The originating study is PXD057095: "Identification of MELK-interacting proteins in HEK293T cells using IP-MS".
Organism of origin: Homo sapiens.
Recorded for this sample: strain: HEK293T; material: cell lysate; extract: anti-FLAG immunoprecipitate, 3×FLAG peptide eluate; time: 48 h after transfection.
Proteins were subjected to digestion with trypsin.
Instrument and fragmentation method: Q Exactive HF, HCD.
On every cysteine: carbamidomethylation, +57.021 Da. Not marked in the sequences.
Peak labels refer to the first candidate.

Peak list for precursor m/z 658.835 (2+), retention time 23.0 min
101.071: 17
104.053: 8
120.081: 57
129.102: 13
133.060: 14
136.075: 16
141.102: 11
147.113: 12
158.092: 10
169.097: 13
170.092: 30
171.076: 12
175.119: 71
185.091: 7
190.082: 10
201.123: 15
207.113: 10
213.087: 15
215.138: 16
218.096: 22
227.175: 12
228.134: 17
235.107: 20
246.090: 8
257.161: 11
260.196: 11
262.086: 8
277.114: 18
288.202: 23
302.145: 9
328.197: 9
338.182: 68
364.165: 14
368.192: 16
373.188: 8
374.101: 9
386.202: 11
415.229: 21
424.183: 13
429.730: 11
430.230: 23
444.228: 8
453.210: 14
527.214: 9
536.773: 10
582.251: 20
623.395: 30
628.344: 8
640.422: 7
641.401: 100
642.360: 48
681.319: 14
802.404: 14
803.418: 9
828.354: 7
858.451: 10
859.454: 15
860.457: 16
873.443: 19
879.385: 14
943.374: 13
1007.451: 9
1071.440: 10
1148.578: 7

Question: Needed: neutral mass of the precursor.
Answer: First m/z − 1.00728, then × 2: 1315.655 Da.

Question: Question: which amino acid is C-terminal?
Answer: Arginine, R.

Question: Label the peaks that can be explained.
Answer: 175.119 [y1]; 120.081 [Imm-F]; 288.202 [y2]; 873.443 [y8]; 101.071 [Imm-Q]; 802.404 [y7]; 169.097 [b2]; 141.102 [a2]; 386.202 [y3-NH3]; 158.092 [y1-NH3]; 444.228 [b4]; 628.344 [y5]; 373.188 [int. PFQ]; 1148.578 [y10]

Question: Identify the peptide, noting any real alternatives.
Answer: APFQASSPQDLR (confidence 0.99)

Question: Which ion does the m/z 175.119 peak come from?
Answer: m/z 175.119 = y1; the last residue (R), charge 1+.

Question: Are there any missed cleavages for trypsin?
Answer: No missed sites.

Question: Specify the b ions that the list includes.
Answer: b2 and b4.

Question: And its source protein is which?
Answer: Serine/threonine-protein kinase ULK1 (ULK1, O75385), residues 219 to 230.